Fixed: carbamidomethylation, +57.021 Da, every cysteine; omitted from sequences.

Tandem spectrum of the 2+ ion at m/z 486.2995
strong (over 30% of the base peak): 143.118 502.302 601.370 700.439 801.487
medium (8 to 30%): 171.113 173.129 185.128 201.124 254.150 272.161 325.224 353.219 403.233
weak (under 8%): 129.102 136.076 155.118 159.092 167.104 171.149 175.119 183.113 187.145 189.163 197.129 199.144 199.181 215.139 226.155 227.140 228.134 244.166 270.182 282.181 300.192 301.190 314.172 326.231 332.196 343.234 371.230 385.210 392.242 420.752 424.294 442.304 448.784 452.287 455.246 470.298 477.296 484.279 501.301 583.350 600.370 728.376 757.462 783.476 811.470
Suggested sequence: GLTVVVAFR[Label:13C(6)15N(4)]
Assignment confidence: 0.99
Molecular formula: C39[13C]6H76N8[15N]4O11; Calculated monoisotopic mass: 970.5839 Da; Bond coverage: 7 of 8; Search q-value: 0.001; Protein match: Farnesyl pyrophosphate synthase (FDPS, P14324); Taxon: Homo sapiens; Residues the ladder does not order: G1-L2
Fragment assignments: {"a2": 143.118, "b2": 171.113, "internal VV-CO": 171.149, "internal TV-CO": 173.129, "internal TV-H2O": 183.113, "y1": 185.128, "internal LT-CO": 187.145, "internal LT-H2O": 197.129, "internal VV": 199.144, "internal TV": 201.124, "internal LT": 215.139, "a3": 244.166, "b3-H2O": 254.150, "internal VVA": 270.182, "b3": 272.161, "internal TVV-H2O": 282.181, "internal TVV": 300.192, "y5++": 301.190, "y2": 332.196, "a4": 343.234, "b4-H2O": 353.219, "b4": 371.230, "y7-H2O++": 392.242, "y3": 403.233, "a5": 442.304, "y8-H2O++": 448.784, "b5-H2O": 452.287, "b5": 470.298, "precursor-H2O++": 477.296, "y4": 502.302, "y5": 601.370, "y6": 700.439, "y7-H2O": 783.476, "y7": 801.487}

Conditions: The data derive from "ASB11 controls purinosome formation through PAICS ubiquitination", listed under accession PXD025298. The sample was obtained from Homo sapiens. Digestion of the proteins employed trypsin. The data were collected using HCD fragmentation.